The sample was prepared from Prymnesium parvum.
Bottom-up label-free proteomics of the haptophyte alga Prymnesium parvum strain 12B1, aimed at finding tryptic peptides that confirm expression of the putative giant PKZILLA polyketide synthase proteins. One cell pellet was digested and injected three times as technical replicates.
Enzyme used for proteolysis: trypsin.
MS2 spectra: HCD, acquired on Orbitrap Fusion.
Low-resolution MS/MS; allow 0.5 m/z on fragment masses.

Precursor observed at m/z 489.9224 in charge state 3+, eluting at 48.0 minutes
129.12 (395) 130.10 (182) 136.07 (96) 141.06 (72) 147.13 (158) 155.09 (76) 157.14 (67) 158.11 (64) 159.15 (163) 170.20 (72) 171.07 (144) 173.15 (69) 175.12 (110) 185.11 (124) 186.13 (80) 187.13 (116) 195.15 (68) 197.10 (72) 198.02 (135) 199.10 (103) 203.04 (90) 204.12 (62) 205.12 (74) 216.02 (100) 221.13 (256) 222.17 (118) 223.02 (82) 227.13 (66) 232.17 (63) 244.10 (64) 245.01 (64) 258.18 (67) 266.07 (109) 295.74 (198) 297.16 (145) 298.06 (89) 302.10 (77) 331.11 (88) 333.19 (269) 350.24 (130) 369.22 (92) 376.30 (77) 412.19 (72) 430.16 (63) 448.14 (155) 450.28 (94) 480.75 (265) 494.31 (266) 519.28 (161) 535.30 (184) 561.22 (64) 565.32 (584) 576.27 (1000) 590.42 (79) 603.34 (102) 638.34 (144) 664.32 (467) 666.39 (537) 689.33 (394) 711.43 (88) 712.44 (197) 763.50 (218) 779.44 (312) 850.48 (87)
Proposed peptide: LVHQGMILGADGEK (confident)
Mods: none
Chemical formula: C63H106N18O20S
Theoretical neutral mass: 1466.7551 Da
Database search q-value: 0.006
From protein: leucine--tRNA ligase (AB1Y20_018897, A0AB34JT32)
Species: Prymnesium parvum
Neutral mass: 1466.745 Da
Order not fixed by the main ion series: L1-H3, Q4-G5, G12-E13
Fragment assignments:
m/z 129.12: y1-H2O
m/z 147.13: y1
m/z 185.11: a2
m/z 195.15: b2-H2O
m/z 258.18: y2-H2O
m/z 333.19: y3
m/z 350.24: b3
m/z 430.16: y4-H2O
m/z 448.14: y4
m/z 450.28: a4
m/z 519.28: y5
m/z 535.30: b5
m/z 576.27: y6
m/z 638.34: a6
m/z 666.39: b6
m/z 689.33: y7
m/z 779.44: b7